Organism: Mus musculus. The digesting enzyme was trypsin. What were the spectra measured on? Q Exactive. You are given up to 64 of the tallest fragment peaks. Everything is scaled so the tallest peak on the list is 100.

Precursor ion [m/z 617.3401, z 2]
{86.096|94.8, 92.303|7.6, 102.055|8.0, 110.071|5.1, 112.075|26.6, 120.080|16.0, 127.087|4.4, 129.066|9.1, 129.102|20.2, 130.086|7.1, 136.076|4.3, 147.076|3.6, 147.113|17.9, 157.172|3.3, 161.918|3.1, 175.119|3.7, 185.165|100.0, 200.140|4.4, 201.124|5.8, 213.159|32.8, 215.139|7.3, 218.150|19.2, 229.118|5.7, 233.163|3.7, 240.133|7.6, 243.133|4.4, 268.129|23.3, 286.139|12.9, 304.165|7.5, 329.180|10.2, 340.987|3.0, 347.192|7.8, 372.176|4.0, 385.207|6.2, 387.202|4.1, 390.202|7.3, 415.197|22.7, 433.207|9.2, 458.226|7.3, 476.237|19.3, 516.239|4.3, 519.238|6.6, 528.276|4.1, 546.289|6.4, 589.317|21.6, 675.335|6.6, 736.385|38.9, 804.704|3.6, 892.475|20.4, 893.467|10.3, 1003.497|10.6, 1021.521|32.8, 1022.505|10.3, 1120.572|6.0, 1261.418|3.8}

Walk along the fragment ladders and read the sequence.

With m/z 617.3401 and charge 2+, the precursor has a neutral mass of 1232.666 Da.

We read the y series from the C-terminus, starting from water plus a proton (19.018):
y1 147.113: +128.095 = K
y2 218.150: +71.037 = A
y3 347.192: +129.042 = E
y4 476.237: +129.045 = E
y5 589.317: +113.080 = L/I
y6 736.385: +147.068 = F
y? 892.475: +156.090 = a gap that fits R, or G + V (order open)
y? 1021.521: +129.046 = E
Spacing between the final y ion and MH+: 212.15 = a gap that fits L/I + V (order open)

Sequence with mass gaps: <gap 212.15>E<gap 156.090>FLEEAK. I and L are not distinguished.

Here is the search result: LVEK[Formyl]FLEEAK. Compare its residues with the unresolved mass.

Gap 212.15 -> LV (212.152)
Gap 156.090 -> K[Formyl] (156.090)
Calculated mass 1232.665 Da; observed 1232.666 Da.

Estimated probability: 90%
Peak assignments:
  147.113 y1
  218.150 y2
  347.192 y3
  476.237 y4
  589.317 y5
  736.385 y6
  892.475 y7
  1021.521 y8
  213.159 b2
  129.102 y1-H2O
  130.086 y1-NH3
  200.140 y2-H2O
  201.124 y2-NH3
  329.180 y3-H2O
  458.226 y4-H2O
  185.165 a2
  215.139 internal LE-CO
  229.118 internal VE
  243.133 internal LE
  268.129 internal EK[Formyl]-H2O
  286.139 internal EK[Formyl]
  304.165 internal K[Formyl]F
  372.176 internal LEE
  385.207 internal VEK[Formyl]
  390.202 internal FLE
  415.197 internal EK[Formyl]F-H2O
  433.207 internal EK[Formyl]F
  546.289 internal EK[Formyl]FL
  86.096 imm. L/I
  102.055 imm. E
  120.080 imm. F